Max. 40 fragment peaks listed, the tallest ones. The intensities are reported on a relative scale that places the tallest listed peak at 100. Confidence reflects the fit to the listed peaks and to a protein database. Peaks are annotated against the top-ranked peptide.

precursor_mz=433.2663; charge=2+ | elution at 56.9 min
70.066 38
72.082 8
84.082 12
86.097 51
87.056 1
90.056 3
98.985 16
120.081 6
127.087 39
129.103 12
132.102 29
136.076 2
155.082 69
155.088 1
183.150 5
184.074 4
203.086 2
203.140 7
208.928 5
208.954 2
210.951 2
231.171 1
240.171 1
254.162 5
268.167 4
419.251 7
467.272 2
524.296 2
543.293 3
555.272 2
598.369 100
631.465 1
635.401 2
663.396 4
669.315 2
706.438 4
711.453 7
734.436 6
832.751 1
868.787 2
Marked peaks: 132.102 is y1 | 203.140 is y2 | 598.369 is y6 | 711.453 is y7 | 155.082 is b2 | 268.167 is b3 | 663.396 is b7 | 734.436 is b8 | 127.087 is a2 | 240.171 is a3 | 635.401 is a7 | 706.438 is a8 | 254.162 is internal PR | 467.272 is internal PRAAA | 70.066 is imm(P) | 86.097 is imm(L/I)
Peptide matches:
* GPLPRAAAL, 98%
Modified residues: none; Chemical formula: C39H68N12O10; Calculated mass: 864.5181 Da; Precursor error: -0.1 ppm; Matched intensity: 78%; Bond coverage: 4 of 8; From protein: N-terminal kinase-like protein (SCYL1, Q96KG9); Residues: 218-226; Species: Homo sapiens

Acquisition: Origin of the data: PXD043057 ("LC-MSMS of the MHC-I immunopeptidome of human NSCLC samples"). This one is from Homo sapiens. Experimental condition: material: lung tumor tissue; clinical group: non-small cell lung carcinoma; extract: MHC class I immunoprecipitation (W6/32), eluted peptides. No digest: the peptides were measured without adding a protease. Instrument = orbitrap.